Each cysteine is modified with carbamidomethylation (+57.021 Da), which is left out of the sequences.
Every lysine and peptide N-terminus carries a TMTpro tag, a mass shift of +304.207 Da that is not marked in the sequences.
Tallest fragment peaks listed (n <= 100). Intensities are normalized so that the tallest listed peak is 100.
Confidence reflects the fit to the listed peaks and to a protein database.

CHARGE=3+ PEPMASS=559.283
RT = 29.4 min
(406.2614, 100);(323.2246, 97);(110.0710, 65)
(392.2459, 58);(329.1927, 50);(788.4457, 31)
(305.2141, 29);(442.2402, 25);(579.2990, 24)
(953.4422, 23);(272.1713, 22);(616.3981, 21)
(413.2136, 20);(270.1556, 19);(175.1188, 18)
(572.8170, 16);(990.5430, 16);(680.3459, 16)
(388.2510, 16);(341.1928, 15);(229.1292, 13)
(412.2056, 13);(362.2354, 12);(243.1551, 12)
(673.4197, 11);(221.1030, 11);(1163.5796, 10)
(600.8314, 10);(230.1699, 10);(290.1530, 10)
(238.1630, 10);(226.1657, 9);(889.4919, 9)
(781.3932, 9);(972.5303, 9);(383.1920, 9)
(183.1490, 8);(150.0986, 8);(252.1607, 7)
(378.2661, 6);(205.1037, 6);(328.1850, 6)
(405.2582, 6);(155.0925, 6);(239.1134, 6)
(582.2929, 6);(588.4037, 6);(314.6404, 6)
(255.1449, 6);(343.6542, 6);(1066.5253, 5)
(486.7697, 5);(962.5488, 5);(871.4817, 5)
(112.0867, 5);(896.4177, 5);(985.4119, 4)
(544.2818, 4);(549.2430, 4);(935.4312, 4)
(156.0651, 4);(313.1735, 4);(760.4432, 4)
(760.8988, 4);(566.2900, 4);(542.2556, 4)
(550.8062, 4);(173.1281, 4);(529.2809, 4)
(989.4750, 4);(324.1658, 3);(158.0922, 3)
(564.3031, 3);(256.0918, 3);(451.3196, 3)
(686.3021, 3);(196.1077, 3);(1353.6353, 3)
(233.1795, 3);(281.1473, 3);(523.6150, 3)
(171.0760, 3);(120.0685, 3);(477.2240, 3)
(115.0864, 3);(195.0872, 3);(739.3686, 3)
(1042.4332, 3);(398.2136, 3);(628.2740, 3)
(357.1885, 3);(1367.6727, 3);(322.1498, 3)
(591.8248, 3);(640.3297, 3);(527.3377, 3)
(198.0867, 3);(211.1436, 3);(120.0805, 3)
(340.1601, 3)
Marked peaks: no ion series assigned
Sequence: none found
Measured neutral mass: 1674.827 Da

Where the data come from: The biological source of the sample is Homo sapiens. The digesting enzyme was trypsin. The fragmentation method was HCD, and the measurements were made on Orbitrap Exploris 480.